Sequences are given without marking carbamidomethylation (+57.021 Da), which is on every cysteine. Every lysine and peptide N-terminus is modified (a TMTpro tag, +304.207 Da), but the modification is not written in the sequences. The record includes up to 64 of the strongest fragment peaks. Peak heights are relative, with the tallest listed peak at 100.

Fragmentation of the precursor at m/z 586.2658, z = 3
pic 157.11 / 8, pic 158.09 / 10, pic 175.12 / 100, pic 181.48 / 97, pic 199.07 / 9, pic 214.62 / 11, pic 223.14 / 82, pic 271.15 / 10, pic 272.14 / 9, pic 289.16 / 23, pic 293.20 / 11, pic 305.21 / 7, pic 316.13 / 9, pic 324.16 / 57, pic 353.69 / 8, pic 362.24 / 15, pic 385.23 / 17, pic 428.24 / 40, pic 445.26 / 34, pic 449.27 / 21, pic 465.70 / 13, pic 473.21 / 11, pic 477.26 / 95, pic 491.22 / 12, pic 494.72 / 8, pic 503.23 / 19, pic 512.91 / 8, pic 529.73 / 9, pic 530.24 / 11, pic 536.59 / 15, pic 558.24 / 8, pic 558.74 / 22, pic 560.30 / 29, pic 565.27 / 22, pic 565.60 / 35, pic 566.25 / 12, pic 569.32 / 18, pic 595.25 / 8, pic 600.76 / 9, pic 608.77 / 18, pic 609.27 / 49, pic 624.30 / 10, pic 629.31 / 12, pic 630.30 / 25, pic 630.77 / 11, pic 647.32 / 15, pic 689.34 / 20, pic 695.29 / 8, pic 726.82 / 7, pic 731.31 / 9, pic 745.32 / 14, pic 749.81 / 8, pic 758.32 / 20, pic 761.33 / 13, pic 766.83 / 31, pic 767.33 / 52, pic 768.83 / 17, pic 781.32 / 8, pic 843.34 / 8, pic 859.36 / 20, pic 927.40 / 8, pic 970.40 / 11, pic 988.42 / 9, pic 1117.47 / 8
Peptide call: GDM[Oxidation]EQNDSDNRR
Posterior probability: 98%
Modifications: oxidation on M3
Elemental formula: C60[13C]7H110N22[15N]2O29S
Monoisotopic mass: 1755.7767 Da
Error: -0.6 ppm
Cleavages seen: 6 of 11
Observed mass: 1755.776 Da
Residues whose order the peaks leave open: E4-D7, S8-D9, N10-R11
Annotation:
pic 157.11 / 8 [y1-H2O], pic 158.09 / 10 [y1-NH3], pic 175.12 / 100 [y1], pic 181.48 / 97 [?], pic 199.07 / 9 [?], pic 214.62 / 11 [y3-NH3^2], pic 223.14 / 82 [y3^2], pic 271.15 / 10 [internal-NR], pic 272.14 / 9 [y4-NH3^2], pic 289.16 / 23 [?], pic 293.20 / 11 [?], pic 305.21 / 7 [tag ion], pic 316.13 / 9 [?], pic 324.16 / 57 [y5^2], pic 353.69 / 8 [?], pic 362.24 / 15 [b1], pic 385.23 / 17 [?], pic 428.24 / 40 [y3-NH3], pic 445.26 / 34 [y3], pic 449.27 / 21 [a2], pic 465.70 / 13 [?], pic 473.21 / 11 [internal-SDNR], pic 477.26 / 95 [b2], pic 491.22 / 12 [?], pic 494.72 / 8 [?], pic 503.23 / 19 [?], pic 512.91 / 8 [?], pic 529.73 / 9 [?], pic 530.24 / 11 [?], pic 536.59 / 15 [?], pic 558.24 / 8 [y9-H2O^2], pic 558.74 / 22 [?], pic 560.30 / 29 [b3-CH4SO], pic 565.27 / 22 [?], pic 565.60 / 35 [?], pic 566.25 / 12 [?], pic 569.32 / 18 [?], pic 595.25 / 8 [?], pic 600.76 / 9 [?], pic 608.77 / 18 [?], pic 609.27 / 49 [?], pic 624.30 / 10 [b3], pic 629.31 / 12 [y5-H2O], pic 630.30 / 25 [y5-NH3], pic 630.77 / 11 [?], pic 647.32 / 15 [y5], pic 689.34 / 20 [b4-CH4SO], pic 695.29 / 8 [?], pic 726.82 / 7 [?], pic 731.31 / 9 [?], pic 745.32 / 14 [y6-NH3], pic 749.81 / 8 [?], pic 758.32 / 20 [?], pic 761.33 / 13 [?], pic 766.83 / 31 [?], pic 767.33 / 52 [?], pic 768.83 / 17 [?], pic 781.32 / 8 [?], pic 843.34 / 8 [?], pic 859.36 / 20 [y7-NH3], pic 927.40 / 8 [?], pic 970.40 / 11 [?], pic 988.42 / 9 [?], pic 1117.47 / 8 [?]

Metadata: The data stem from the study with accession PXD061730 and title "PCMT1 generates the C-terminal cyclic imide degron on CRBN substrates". Species in the dataset: Homo sapiens and Mus musculus. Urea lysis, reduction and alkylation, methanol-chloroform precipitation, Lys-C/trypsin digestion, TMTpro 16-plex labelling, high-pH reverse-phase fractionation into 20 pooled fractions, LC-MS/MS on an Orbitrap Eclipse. The sample: run type: fraction series; material: hippocampus; tmt channels: wild type and Crbn knockout mice (4 each); fraction: 4. Cleaved with trypsin. Run on Orbitrap Eclipse, fragmented with HCD.